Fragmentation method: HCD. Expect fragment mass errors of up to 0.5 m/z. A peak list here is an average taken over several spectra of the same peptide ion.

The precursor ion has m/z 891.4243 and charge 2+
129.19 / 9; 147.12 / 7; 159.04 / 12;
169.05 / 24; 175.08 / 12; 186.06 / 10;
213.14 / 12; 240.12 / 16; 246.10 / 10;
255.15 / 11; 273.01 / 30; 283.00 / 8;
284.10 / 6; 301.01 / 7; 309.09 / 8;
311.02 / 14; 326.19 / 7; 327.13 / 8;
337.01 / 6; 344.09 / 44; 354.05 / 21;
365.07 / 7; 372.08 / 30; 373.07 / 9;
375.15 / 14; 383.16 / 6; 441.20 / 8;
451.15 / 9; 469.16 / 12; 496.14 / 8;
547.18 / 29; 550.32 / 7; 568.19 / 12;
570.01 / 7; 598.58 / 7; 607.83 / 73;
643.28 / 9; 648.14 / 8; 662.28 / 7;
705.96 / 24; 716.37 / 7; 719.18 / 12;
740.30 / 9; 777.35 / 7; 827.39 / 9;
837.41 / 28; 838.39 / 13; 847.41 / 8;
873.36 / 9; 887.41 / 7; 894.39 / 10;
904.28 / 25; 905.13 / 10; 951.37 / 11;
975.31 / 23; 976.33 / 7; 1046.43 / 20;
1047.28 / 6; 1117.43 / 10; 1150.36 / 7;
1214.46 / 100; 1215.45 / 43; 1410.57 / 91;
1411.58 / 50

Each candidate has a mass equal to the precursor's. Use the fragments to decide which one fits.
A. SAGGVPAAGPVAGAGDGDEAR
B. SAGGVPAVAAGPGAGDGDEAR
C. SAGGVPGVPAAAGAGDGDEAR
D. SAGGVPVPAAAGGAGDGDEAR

Chosen: D (SAGGVPVPAAAGGAGDGDEAR). Ion matches (b and y): 13 for A, 14 for B, 13 for C and 20 for D.

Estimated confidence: 99%
Assignments: 1214.46 is y14, 1410.57 is y16, 607.83 is y14++, 1411.58 is y16 iso1, 344.09 is a5, 1215.45 is y14 iso1, 372.08 is b5, 273.01 is b4, 547.18 is y5, 904.28 is y10, 705.96 is y16++, 975.31 is y11, 354.05 is b5-H2O, 1046.43 is y12, 375.15 is y3, 469.16 is b6, 719.18 is y7, 159.04 is b2, 175.08 is y1, 568.19 is b7, 255.15 is b4-H2O, 246.10 is y2, 1117.43 is y13, 905.13 is y10 iso1, 373.07 is b5 iso1, 451.15 is b6-H2O, 847.41 is y9, 441.20 is a6, 976.33 is y11 iso1, 662.28 is y6, 887.41 is y10-NH3, 1047.28 is y12 iso1